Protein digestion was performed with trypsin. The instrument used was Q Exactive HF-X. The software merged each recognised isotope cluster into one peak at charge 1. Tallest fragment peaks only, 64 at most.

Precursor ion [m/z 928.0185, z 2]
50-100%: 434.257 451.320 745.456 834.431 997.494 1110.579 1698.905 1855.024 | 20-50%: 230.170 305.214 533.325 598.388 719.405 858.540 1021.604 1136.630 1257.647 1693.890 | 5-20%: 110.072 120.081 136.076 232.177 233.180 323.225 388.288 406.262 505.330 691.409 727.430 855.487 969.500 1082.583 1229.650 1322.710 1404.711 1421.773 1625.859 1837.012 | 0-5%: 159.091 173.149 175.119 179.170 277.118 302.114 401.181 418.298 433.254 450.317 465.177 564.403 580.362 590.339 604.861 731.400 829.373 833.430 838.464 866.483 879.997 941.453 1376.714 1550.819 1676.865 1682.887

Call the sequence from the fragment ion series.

Precursor neutral mass is 1854.022 Da (m/z 928.0185, charge state 2+).

Reading the y ions from the C-terminus, with water plus a proton (19.018) as the start:
y1 451.320: +432.302 = K(+304.21)
y2 598.388: +147.068 = F
y3 745.456: +147.068 = F
y4 858.540: +113.084 = L/I
y5 1021.604: +163.064 = Y
y6 1136.630: +115.026 = D
y7 1322.710: +186.080 = W
y8 1421.773: +99.063 = V
MH+ exceeds the last y ion by 433.26, corresponding to E with the terminal +304.21

b series, reading in from the N-terminus, initial value a proton (1.007):
b1 434.257: +433.250 = E with the terminal +304.21
b2 533.325: +99.068 = V
b3 719.405: +186.080 = W
b4 834.431: +115.026 = D
b5 997.494: +163.063 = Y
b6 1110.579: +113.085 = L/I
b7 1257.647: +147.068 = F
b8 1404.711: +147.064 = F
Delta (MH+ - H2O - last b): 432.31 = K(+304.21)

The peptide in the match is [TMTpro]-EVWDYIFFK[TMTpro], at 1854.021 Da by calculation. The steps do not tell L from I, so the letters chosen there are not shown by the ladders.

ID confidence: very strong, 99%
Peak assignments:
ion	m/z
F immonium	120.081
Y immonium	136.076
W immonium	159.091
internal WD	302.114
cleaved tag	305.214
internal VWD	401.181
a1	406.262
b1	434.257
y1	451.320
internal WDY	465.177
a2	505.330
b2	533.325
y2	598.388
a3	691.409
b3	719.405
y3	745.456
b4	834.431
y4	858.540
a5	969.500
b5	997.494
y5	1021.604
a6	1082.583
b6	1110.579
y6	1136.630
a7	1229.650
b7	1257.647
y7	1322.710
a8	1376.714
b8	1404.711
y8	1421.773
prec	1855.024